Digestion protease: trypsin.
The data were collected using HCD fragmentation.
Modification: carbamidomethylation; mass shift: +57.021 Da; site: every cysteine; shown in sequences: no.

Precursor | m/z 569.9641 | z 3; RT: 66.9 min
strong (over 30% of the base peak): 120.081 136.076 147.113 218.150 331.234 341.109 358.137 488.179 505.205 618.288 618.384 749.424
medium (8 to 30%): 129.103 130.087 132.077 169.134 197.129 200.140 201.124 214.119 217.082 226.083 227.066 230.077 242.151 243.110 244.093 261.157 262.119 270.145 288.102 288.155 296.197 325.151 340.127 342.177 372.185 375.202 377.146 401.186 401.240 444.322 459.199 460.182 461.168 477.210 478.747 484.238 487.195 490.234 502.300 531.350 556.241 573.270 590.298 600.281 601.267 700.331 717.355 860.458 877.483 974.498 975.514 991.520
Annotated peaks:
  618.384 y6
  505.205 b4
  120.081 imm(F)
  749.424 y7
  618.288 b5
  218.150 y2
  341.109 b3-NH3
  331.234 y3
  488.179 b4-NH3
  147.113 y1
  358.137 b3
  487.195 b4-H2O
  531.350 y5
  243.110 internal-NQ
  129.103 y1-H2O
  226.083 b2-H2O
  288.155 internal-SSI
  477.210 a4
  270.145 internal-SSI-H2O
  601.267 b5-NH3
  244.093 b2
  214.119 internal-VN
  991.520 y9
  377.146 internal-DNF
  600.281 b5-H2O
  590.298 a5
  717.355 b6
  130.087 y1-NH3
  230.077 internal-DN
  490.234 internal-DNFI
  401.240 internal-SSII
  375.202 internal-NFI
  877.483 y8
  227.066 b2-NH3
  974.498 y9-NH3
  860.458 y8-NH3
  201.124 y2-NH3
  444.322 y4
  340.127 b3-H2O
  700.331 b6-NH3
  342.177 internal-VNQ
  200.140 y2-H2O
  262.119 internal-NF
Putative peptide: QDNFIVNQMSSIIAK
Probability: 99%
Chemical formula: C74H122N20O24S
Calculated monoisotopic mass: 1706.8662 Da
Cleavages seen: 13 of 14
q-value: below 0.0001
Stretches of unproven order: Q1-D2